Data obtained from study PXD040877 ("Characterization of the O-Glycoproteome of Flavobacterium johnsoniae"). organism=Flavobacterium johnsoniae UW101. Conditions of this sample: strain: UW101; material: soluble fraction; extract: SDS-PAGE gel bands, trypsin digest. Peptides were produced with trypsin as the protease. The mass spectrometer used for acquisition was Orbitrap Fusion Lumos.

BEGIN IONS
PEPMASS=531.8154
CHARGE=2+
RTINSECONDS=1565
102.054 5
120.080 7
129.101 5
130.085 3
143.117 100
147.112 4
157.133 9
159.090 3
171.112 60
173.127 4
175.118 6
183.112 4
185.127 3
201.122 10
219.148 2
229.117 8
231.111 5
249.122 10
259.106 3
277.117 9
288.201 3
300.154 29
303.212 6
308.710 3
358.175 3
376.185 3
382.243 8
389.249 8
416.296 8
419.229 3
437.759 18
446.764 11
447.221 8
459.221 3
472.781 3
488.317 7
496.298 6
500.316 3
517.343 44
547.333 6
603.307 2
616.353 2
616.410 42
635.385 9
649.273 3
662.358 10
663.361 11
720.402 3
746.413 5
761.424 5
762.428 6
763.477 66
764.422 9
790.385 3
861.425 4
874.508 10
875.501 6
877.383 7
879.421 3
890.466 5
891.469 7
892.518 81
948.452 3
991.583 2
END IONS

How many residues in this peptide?
Residues: 9.

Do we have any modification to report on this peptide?
No, there is none to report.

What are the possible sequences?
AVEFVTIRK
Confidence: secure, 99%
Close rivals: -

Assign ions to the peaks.
143.117 a2, 892.518 y7, 763.477 y6, 171.112 b2, 517.343 y4, 616.410 y5, 300.154 b3, 437.759 y7-H2O++, 446.764 y7++, 201.122 int. VT, 249.122 int. EF-CO, 874.508 y7-H2O, 277.117 int. EF, 416.296 y3, 229.117 int. VE, 382.243 y6++, 447.221 b4, 120.080 imm(F), 303.212 y2, 496.298 y8++, 875.501 y7-NH3, 129.101 y1-H2O, 102.054 imm(E), 147.112 y1, 173.127 int. VT-CO, 183.112 int. VT-H2O, 419.229 a4, 259.106 int. EF-H2O, 376.185 int. VEF, 130.085 y1-NH3, 358.175 int. VEF-H2O, 308.710 y5++, 500.316 y4-NH3, 991.583 y8
Probable second peptide in the scan: GIEVDKFPR [z=2] - 175.118 y1, 547.333 y4, 662.358 y5, 761.424 y6, 890.466 y7